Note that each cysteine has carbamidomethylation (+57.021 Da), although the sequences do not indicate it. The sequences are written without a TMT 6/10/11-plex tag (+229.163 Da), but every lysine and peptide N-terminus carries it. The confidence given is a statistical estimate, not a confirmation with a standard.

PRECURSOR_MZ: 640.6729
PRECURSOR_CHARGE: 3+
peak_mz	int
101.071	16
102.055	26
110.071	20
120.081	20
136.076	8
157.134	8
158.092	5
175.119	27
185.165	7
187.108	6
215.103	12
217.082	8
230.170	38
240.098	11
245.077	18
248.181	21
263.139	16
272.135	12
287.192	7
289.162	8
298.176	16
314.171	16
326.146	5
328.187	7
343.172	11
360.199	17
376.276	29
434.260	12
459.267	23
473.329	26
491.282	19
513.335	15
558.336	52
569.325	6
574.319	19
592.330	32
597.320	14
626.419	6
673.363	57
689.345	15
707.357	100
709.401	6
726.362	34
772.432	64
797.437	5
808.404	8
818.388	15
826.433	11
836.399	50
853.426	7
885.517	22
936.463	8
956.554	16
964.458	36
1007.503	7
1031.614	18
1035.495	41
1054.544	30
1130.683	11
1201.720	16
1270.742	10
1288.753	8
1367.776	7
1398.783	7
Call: GFGTDEQAIVDVVANR
Est. probability: 0.99
Chemical formula: C80[13C]4H135N22[15N]O28
Calculated monoisotopic mass: 1918.9951 Da
Precursor mass error: +0.9 ppm
Species: Homo sapiens
Measured neutral mass: 1918.997 Da
Interpreted peaks:
707.36  b5
772.43  y7
673.36  y6
558.34  y5
836.40  b6
1035.50  b8
230.17  cleaved tag
964.46  b7
592.33  b4
175.12  y1
102.06  immonium E
459.27  y4
885.52  y8
120.08  immonium F
574.32  b4-H2O
491.28  b3
245.08  internal DE
360.20  y3
101.07  immonium Q
314.17  internal VDV
956.55  y9
689.35  b5-H2O
818.39  b6-H2O
272.14  y2-NH3
434.26  b2
215.10  internal VD
343.17  y3-NH3
808.40  y15-H2O 2+
936.46  a7
289.16  y2
217.08  internal TD
328.19  internal IVD
1007.50  a8
287.19  b1
187.11  internal VD-CO
158.09  y1-NH3

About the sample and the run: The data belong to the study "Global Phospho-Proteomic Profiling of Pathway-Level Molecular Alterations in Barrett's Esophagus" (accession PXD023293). The sample comes from Homo sapiens. The sample: material: esophageal biopsy; multiplexed: Barrett's esophagus, paired adjacent normal and non-Barrett's control biopsies. Proteins were cut into peptides with trypsin. MS/MS acquired on Q Exactive HF-X. Peaks come from MaxQuant's processed lists, in which most multiply charged fragments are given as 1+.